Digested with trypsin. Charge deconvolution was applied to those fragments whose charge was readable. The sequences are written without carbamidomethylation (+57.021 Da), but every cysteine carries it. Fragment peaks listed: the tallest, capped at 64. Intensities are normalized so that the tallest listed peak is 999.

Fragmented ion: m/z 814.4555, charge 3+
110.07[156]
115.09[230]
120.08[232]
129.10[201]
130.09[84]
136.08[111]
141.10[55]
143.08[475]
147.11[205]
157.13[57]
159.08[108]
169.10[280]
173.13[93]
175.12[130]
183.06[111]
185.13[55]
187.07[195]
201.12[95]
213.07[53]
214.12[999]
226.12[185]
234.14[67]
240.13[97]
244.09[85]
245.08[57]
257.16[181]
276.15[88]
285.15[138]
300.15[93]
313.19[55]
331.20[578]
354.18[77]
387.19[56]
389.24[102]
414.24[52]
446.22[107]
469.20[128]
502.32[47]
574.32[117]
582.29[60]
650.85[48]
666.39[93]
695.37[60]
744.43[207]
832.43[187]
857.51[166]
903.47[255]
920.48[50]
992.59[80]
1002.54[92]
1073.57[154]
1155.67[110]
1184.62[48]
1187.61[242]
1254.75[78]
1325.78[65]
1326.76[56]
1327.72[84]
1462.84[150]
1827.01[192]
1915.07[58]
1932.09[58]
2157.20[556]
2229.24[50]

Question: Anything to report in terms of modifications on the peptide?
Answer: Negative.

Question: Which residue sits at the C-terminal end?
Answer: Lysine [K].

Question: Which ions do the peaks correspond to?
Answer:
Imm-H: 110.07
a2: 115.09
y1-H2O: 129.10
y1-NH3: 130.09
internal-AP-CO: 141.10
b2: 143.08
y1: 147.11
internal-AP: 169.10
b3: 214.12
internal-PQ: 226.12
y2: 234.14
internal-AAP: 240.13
internal-QD: 244.09
a4: 257.16
b4: 285.15
y3-H2O: 313.19
y3: 331.20
internal-PQQ: 354.18
internal-GIKD: 414.24
y4: 446.22
internal-PQQD: 469.20
y5: 574.32
internal-PQQDL: 582.29
internal-PQQDLL: 695.37
y7: 744.43
y8: 857.51
y11: 1155.67
b12: 1187.61
y12: 1254.75
y13: 1325.78
y14: 1462.84
y18-NH3: 1915.07
y18: 1932.09
y20: 2157.20

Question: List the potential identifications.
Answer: AAAAPQQDLLHAVANILGIKDPSK
Assignment confidence: almost certain

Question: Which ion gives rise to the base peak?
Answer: m/z 214.12 is assigned as b3, that is, the first 3 residues (AAA), charge 1+.